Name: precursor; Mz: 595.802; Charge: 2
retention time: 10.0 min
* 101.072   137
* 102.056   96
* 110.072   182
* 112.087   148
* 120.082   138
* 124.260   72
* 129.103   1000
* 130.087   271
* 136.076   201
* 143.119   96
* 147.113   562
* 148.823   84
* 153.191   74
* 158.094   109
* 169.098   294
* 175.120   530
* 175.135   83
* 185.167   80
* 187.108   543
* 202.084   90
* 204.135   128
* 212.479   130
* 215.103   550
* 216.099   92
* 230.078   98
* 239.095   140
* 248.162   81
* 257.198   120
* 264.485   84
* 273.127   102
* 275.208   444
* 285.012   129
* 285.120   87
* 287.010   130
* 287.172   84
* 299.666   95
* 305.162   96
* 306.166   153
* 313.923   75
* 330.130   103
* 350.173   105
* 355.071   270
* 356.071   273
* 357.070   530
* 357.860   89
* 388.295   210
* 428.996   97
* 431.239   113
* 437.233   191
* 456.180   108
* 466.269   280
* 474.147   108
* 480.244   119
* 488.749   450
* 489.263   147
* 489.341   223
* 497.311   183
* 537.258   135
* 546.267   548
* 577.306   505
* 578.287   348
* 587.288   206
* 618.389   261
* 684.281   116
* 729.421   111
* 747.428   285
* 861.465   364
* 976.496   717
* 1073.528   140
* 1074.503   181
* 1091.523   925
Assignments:
147.113	y1 +K
275.208	y2 +K
388.295	y3 +I
489.341	y4 +T
618.389	y5 +E
747.428	y6 +E
861.465	y7 +N
431.239	y7++
976.496	y8 +D
488.749	y8++
1091.523	y9 +D
546.267	y9++
215.103	b2 +VD
330.130	b3 +D
129.103	y1-H2O
130.087	y1-NH3
257.198	y2-H2O
729.421	y6-H2O
480.244	y8-NH3++
1074.503	y9-NH3
537.258	y9-H2O++
187.108	a2
587.288	p-NH3++
202.084	int. DN-CO
230.078	int. DN
474.147	int. DDNE
102.056	imm(E)
Possible sequences:
- VDDNEETIKK, probability 99%
Modified residues: none
Calculated monoisotopic mass: 1189.5826 Da
Bonds covered: 9 of 9
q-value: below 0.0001
Protein: Adenylate kinase isoenzyme 1 (AK1, P00568)
Protein positions: 139-148
Organism: Homo sapiens
Measured neutral mass: 1189.589 Da
Residues whose order the peaks leave open: none

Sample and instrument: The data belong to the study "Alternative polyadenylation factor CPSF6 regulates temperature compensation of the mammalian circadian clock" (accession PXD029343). The specimen is from Homo sapiens. Conditions of this sample: strain: U-2 OS; material: cells. Protease used: trypsin. Which instrument and fragmentation? Q Exactive HF and HCD.